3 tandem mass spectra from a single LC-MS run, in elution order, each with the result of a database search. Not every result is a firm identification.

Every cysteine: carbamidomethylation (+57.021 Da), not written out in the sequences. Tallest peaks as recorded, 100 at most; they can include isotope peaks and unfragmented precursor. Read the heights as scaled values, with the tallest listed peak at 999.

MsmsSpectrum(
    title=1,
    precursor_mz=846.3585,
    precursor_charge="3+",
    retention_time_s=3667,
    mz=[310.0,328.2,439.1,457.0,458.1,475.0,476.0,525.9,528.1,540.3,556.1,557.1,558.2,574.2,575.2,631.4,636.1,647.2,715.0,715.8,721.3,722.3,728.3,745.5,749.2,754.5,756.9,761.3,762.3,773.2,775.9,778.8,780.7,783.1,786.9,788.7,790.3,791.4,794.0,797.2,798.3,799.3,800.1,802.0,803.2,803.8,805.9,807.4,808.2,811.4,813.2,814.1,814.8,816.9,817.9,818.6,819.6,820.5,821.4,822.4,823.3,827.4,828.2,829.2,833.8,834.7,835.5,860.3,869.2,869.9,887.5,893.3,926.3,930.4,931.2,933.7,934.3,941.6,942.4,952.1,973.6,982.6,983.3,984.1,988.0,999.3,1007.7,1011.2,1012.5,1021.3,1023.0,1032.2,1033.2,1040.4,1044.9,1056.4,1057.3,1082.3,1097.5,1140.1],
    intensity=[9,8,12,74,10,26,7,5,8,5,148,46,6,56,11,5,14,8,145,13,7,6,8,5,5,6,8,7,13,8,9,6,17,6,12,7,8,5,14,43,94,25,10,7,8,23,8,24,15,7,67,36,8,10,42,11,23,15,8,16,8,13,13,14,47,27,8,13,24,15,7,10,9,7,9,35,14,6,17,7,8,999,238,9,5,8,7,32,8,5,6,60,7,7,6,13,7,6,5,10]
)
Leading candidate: [Acetyl]-SEDTVPEAAS[Phospho]PPPSQGQHYFDR
How sure: 85%
Could also be: n/a
Modified residues: acetylation on the N-terminus and phosphorylation on S10
Share of listed intensity explained: 55%
Bonds covered: 5 of 21
Taxon: Mus musculus
Fragment annotation: b(4)-H2O = 457.0; b(4)-H2O M+1 = 458.1; b(4) = 475.0; b(4) M+1 = 476.0; b(5)-H2O = 556.1; b(5)-H2O M+1 = 557.1; b(5) = 574.2; b(5) M+1 = 575.2; y(12)++ = 715.0; y(13)++ = 798.3; y(14)++ = 833.8; y(17)++ = 982.6

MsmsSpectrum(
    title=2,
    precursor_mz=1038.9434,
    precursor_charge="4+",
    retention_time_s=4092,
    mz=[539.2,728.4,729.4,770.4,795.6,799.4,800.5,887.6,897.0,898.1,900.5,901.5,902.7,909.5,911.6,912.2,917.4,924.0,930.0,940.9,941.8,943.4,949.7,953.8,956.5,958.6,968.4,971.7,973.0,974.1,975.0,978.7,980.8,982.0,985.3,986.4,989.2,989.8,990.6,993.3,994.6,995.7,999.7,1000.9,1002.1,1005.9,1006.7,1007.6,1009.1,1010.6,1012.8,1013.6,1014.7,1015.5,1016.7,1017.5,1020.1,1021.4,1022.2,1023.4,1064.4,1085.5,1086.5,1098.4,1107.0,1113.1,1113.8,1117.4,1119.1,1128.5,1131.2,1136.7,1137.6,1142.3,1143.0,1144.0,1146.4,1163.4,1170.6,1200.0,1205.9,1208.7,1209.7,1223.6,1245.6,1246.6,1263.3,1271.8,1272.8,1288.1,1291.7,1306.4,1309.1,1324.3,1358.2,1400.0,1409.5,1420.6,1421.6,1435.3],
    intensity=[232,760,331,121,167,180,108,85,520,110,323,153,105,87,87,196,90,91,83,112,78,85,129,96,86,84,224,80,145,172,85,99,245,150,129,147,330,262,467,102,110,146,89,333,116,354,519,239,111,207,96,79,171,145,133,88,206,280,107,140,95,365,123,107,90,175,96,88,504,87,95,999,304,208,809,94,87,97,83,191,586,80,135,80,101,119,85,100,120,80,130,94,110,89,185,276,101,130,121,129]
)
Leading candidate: ESPPQPPADDGAEEPGS[Phospho]ETSDAKST[Phospho]PTAEDVTAPLVDER
How sure: 15%
Could also be: ESPPQPPADDGAEEPGS[Phospho]ETSDAKS[Phospho]TPTAEDVTAPLVDER (10%); ESPPQPPADDGAEEPGSETSDAKS[Phospho]T[Phospho]PTAEDVTAPLVDER (5%); ESPPQPPADDGAEEPGSETS[Phospho]DAKST[Phospho]PTAEDVTAPLVDER (5%)
Fragment annotation under the best match: b(5) = 539.2; y(6) = 728.4; y(6) M+1 = 729.4; y(7) = 799.4; y(7) M+1 = 800.5; y(8) = 900.5; y(8) M+1 = 901.5; b(20)-H3PO4++ = 980.8; b(19)++ = 986.4; y(18)++ = 990.6; precursor-H3PO4++++ = 1014.7; b(14) = 1420.6; b(14) M+1 = 1421.6

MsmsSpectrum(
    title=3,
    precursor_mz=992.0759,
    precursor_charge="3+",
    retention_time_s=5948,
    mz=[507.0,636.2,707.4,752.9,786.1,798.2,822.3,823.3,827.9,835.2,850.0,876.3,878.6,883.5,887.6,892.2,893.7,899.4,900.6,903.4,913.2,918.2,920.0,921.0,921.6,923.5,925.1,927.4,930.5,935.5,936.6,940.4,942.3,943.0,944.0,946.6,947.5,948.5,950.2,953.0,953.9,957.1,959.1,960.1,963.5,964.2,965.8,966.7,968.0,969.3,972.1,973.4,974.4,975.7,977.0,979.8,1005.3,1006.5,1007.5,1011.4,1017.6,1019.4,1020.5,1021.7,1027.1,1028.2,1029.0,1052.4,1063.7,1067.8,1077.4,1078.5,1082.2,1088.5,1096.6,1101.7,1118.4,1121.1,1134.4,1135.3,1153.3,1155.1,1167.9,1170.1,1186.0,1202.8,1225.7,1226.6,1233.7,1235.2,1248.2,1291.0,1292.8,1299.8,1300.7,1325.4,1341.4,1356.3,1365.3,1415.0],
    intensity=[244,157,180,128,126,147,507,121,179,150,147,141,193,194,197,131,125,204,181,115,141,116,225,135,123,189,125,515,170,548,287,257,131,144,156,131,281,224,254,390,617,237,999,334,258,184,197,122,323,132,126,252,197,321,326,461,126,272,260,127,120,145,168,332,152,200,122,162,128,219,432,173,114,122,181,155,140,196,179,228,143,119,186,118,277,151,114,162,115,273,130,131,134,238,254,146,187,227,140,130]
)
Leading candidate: SEPSS[Phospho]PDHGSS[Phospho]AIEQDLAALDAEMTQK
How sure: 25%
Could also be: S[Phospho]EPSSPDHGSS[Phospho]AIEQDLAALDAEMTQK (15%); SEPSS[Phospho]PDHGS[Phospho]SAIEQDLAALDAEMTQK (15%); S[Phospho]EPSS[Phospho]PDHGSSAIEQDLAALDAEMTQK (10%)
Fragment annotation under the best match: y(4) = 507.0; y(5) = 636.2; y(6) = 707.4; y(7) = 822.3; y(7) M+1 = 823.3; b(15)++ = 835.2; b(9)-H3PO4 = 876.3; y(8) = 935.5; y(8) M+1 = 936.6; precursor-H3PO4+++ = 959.1; y(9) = 1006.5; b(19)++ or y(19)-H2O++ = 1020.5; y(10) = 1077.4; y(10) M+1 = 1078.5; b(22)-H3PO4++ = 1121.1; b(21)++ = 1134.4; b(22)++ = 1170.1

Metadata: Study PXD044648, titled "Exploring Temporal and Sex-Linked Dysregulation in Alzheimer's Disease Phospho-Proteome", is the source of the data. Sample species: Mus musculus. Sample details: material: hippocampus; time: 9 months of age; extract: TiO2-enriched phosphopeptides. The proteins were cleaved with trypsin. The instrument was LTQ Orbitrap Elite, and the fragmentation method was CID. Low-resolution MS/MS; allow 0.5 m/z on fragment masses.